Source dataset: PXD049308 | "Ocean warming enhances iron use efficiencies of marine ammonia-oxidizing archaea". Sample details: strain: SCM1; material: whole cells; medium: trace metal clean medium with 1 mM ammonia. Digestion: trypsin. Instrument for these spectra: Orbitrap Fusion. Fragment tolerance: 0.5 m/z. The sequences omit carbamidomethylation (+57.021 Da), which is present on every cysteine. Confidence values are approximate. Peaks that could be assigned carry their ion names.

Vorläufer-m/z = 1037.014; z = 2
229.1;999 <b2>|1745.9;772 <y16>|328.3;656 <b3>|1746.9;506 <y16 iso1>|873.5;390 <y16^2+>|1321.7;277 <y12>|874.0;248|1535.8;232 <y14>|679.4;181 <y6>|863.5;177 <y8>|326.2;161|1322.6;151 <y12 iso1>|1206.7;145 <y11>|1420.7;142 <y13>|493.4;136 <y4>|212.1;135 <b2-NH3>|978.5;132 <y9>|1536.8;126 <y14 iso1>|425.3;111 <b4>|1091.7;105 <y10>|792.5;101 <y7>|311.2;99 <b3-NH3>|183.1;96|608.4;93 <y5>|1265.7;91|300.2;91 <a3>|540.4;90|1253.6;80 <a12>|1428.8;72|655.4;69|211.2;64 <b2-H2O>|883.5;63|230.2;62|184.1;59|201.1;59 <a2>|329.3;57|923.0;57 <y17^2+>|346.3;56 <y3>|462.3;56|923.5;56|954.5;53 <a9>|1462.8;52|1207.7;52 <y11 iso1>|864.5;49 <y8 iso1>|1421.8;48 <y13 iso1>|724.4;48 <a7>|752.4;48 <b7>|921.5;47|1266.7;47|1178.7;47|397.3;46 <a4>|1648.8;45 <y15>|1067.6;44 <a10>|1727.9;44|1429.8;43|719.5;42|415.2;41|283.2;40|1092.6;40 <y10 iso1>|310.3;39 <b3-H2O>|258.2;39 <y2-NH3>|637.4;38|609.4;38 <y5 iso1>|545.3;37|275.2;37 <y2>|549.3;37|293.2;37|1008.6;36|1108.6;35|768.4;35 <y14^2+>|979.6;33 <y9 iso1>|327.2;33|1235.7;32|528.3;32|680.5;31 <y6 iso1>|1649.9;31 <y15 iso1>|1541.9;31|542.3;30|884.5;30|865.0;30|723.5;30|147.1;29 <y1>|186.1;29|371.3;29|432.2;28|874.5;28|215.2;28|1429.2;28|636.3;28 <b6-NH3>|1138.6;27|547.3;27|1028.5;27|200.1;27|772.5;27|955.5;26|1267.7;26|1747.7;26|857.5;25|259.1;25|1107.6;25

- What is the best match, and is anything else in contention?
  #1 NNVPIDVDDLDALADFAQK, probability 99%

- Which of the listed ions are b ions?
  b2, b3, b4 and b7.

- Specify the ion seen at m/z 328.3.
  mz=328.3; ion=b3; description=the first 3 residues (NNV), charge 1+